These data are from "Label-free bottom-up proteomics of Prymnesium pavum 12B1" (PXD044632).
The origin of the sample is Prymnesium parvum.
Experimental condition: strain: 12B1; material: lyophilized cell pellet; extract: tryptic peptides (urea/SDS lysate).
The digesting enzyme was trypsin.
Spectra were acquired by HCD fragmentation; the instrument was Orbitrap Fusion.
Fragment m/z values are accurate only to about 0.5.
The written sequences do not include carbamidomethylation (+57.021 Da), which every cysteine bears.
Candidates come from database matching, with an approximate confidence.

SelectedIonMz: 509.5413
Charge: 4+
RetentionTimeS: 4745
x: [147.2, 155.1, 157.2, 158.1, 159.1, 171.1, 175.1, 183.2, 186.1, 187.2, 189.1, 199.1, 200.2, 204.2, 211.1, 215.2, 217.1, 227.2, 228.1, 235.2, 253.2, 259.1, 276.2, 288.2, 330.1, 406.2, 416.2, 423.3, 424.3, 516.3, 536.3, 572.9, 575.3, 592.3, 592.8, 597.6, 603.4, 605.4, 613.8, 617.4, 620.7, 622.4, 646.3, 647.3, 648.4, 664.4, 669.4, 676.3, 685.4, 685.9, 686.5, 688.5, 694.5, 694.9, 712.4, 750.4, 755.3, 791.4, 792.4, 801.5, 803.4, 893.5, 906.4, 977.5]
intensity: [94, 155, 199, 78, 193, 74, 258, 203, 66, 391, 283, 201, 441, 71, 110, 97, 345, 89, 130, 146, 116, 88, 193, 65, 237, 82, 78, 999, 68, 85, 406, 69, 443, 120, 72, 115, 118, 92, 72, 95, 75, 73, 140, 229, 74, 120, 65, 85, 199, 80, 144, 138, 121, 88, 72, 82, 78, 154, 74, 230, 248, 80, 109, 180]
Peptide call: NLIRPILTHANQQIFTR (near certain, 99%)
Modified residues: none | Calculated monoisotopic mass: 2034.1487 Da | Matched intensity: 40% | Bond coverage: 9 of 16 | Observed mass: 2034.136 Da | Order not shown by the fragments: N1-L2, I3-H9
Explained peaks: y3 423.3 | a2 200.2 | y4 536.3 | y1 175.1 | y5-NH3 647.3 | y1-H2O 157.2 | y2 276.2 | y8 977.5 | y5-H2O 646.3 | b2 228.1 | y5 664.4 | b2-NH3 211.1 | y7 906.4 | y2-NH3 259.1 | y3-NH3 or y10^3+ 406.2 | b13^2+ 750.4 | y5-NH3 M+1 648.4 | b11^2+ 622.4 | y12-H2O^2+ 712.4 | y3 M+1 424.3